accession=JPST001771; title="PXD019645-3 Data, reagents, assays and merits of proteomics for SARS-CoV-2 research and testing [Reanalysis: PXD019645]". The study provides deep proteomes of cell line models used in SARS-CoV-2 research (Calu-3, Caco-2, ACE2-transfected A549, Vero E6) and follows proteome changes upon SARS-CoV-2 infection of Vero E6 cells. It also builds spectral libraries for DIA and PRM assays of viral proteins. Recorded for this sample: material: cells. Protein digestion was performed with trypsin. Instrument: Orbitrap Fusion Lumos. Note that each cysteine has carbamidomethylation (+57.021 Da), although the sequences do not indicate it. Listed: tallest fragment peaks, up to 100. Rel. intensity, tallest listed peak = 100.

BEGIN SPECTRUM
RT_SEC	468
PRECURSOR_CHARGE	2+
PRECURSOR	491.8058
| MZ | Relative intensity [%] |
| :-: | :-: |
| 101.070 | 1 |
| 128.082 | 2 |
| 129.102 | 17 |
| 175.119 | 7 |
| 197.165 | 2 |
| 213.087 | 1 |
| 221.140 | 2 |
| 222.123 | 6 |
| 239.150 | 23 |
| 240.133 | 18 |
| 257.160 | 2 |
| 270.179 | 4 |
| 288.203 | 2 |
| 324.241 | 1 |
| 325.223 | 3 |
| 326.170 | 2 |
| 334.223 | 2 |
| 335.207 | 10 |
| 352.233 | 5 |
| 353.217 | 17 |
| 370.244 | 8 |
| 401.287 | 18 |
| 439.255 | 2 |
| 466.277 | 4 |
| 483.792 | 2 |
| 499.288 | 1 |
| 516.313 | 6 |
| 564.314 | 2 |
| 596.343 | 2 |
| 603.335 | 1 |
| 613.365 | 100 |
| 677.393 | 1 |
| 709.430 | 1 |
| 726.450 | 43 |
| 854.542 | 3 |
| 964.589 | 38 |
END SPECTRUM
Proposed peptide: QKLPDLLR (0.99)
Modifications: none; Elemental formula: C44H79N13O12; Precursor error: -0.1 ppm; Intensity explained: 73%; Bonds covered: 7 of 7; Precursor neutral mass: 981.597 Da; Residues the ladder does not order: none
What each peak is: 175.12 (y1), 288.20 (y2), 401.29 (y3), 516.31 (y4), 613.37 (y5), 726.45 (y6), 854.54 (y7), 257.16 (b2), 370.24 (b3), 499.29 (y4-NH3), 596.34 (y5-NH3), 709.43 (y6-NH3), 239.15 (b2-H2O), 240.13 (b2-NH3), 352.23 (b3-H2O), 353.22 (b3-NH3), 564.31 (b5-H2O), 677.39 (b6-H2O), 101.07 (a1), 213.09 (int(PD)), 326.17 (int(LPD)), 439.26 (int(LPDL))